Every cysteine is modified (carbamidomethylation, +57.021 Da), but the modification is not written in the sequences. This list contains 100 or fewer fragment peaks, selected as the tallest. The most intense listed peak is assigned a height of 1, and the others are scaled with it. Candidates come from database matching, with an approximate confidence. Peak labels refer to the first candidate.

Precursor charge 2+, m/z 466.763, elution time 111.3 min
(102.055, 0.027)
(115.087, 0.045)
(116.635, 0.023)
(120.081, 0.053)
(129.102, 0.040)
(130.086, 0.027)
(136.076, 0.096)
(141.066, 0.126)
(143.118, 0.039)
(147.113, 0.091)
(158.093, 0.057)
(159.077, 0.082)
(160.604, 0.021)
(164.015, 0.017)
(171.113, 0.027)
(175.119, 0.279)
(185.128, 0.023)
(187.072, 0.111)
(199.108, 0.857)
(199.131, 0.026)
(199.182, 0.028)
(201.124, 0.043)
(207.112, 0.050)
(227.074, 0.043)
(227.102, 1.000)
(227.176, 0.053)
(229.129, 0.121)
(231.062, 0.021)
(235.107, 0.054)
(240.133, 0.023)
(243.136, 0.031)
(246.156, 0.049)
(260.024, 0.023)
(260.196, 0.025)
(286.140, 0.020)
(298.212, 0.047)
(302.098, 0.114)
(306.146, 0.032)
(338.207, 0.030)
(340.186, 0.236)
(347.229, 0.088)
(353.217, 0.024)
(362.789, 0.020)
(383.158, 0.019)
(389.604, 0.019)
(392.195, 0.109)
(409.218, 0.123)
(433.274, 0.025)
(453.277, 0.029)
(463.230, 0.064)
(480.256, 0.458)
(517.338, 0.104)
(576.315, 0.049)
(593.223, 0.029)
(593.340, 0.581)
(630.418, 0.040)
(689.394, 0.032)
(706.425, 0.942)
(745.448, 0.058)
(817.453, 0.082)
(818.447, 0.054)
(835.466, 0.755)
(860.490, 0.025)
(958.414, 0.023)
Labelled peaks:
- 175.12: y1 +R
- 246.16: y2 +A
- 409.22: y3 +Y
- 480.26: y4 +A
- 593.34: y5 +L
- 706.43: y6 +L
- 835.47: y7 +E
- 227.10: b2 +PE
- 340.19: b3 +L
- 158.09: y1-NH3
- 229.13: y2-NH3
- 392.20: y3-NH3
- 463.23: y4-NH3
- 576.32: y5-NH3
- 689.39: y6-NH3
- 817.45: y7-H2O
- 818.45: y7-NH3
- 199.11: a2
- 185.13: LA internal
- 199.18: LL-CO internal
- 207.11: AY-CO internal
- 227.18: LL internal
- 235.11: AY internal
- 298.21: LLA internal
- 306.15: AYA internal
- 102.06: immonium E
- 136.08: immonium Y
Top candidate: PELLAYAR (0.99)
Modified residues: none | Molecular formula: C43H69N11O12 | Calculated mass: 931.5127 Da | Matched intensity: 80% | Cleavages seen: 7 of 7 | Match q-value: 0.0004 | Protein: Extra-cytoplasmic solute receptor (bug, Q1LEX8) | Position in protein: 146-153 | Protein's organism: Cupriavidus metallidurans | Observed mass: 931.511 Da | Peptide ends: one end was not made by the enzyme | Residues whose order the peaks leave open: none

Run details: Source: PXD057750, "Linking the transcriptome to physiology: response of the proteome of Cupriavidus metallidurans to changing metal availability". The material is from Cupriavidus metallidurans CH34. The sample: medium: Tris-buffered mineral salt medium with sodium gluconate. For digestion, trypsin was used. Mass spectrometer: Orbitrap Exploris 480. Fragmentation method: HCD.